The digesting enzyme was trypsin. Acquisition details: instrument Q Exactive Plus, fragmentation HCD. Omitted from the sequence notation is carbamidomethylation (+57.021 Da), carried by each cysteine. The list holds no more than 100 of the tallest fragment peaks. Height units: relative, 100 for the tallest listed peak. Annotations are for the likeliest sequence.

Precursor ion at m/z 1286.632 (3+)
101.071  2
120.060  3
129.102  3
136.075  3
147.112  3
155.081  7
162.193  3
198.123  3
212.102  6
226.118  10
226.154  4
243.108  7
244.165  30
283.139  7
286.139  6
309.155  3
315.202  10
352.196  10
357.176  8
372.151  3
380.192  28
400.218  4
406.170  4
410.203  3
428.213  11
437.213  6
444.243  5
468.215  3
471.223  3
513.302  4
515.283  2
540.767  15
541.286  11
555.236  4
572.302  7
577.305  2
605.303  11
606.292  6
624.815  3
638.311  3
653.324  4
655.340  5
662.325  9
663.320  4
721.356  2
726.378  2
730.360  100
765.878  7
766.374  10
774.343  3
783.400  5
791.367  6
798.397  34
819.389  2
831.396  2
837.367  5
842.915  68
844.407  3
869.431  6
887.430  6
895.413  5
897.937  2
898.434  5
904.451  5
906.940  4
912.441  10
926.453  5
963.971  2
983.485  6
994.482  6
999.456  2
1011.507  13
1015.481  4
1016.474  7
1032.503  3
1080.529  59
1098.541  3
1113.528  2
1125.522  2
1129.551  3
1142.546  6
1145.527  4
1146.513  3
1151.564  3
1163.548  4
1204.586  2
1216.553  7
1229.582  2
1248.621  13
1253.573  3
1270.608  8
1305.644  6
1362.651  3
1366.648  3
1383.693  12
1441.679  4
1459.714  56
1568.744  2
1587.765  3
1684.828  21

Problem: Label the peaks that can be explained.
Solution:
y17^2: 730.360
y20^2: 842.915
y12: 1080.529
y17: 1459.714
y8: 798.397
y2: 244.165
int. PGAPG: 380.192
y20: 1684.828
y12^2: 540.767
y14: 1248.621
b10: 1011.507
b13: 1383.693
b5: 428.213
y3: 315.202
int. QP: 226.118
b9: 912.441
b8-NH3: 766.374
b12: 1270.608
b4: 357.176
int. QPG: 283.139
y18^2: 765.878
y6: 572.302
int. PG: 155.081
int. NQ: 243.108
b11: 1142.546
y15: 1305.644
b3: 286.139
y11: 983.485
int. PGAPGG: 437.213
y9: 869.431
int. PGG: 212.102
b10-NH3: 994.482
b9-NH3: 895.413
b8: 783.400
y21-NH3^2: 898.434
b7: 655.340
y4: 444.243
y10: 926.453
int. PEGAEA: 555.236
int. YNQ: 406.170
y2-H2O: 226.154
a5: 400.218
y15^2: 653.324
y21^2: 906.940
y16: 1362.651
imm. Y: 136.075
int. QP-CO: 198.123
b7-NH3: 638.311
int. PGGP: 309.155
y14^2: 624.815
y1-H2O: 129.102
y1: 147.112
y19: 1587.765
b5-H2O: 410.203
y13: 1151.564
b12-NH3: 1253.573
int. NQE: 372.151
b11-NH3: 1125.522
y17-H2O^2: 721.356
y27-NH3^2: 1229.582
y21-H2O^2: 897.937
imm. Q: 101.071
y5: 515.283
y22^2: 963.971

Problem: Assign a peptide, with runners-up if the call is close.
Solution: DGIAALNQEVMQLGQSLYNQPGAPGGPAPGGAPEGAEAPK - 0.99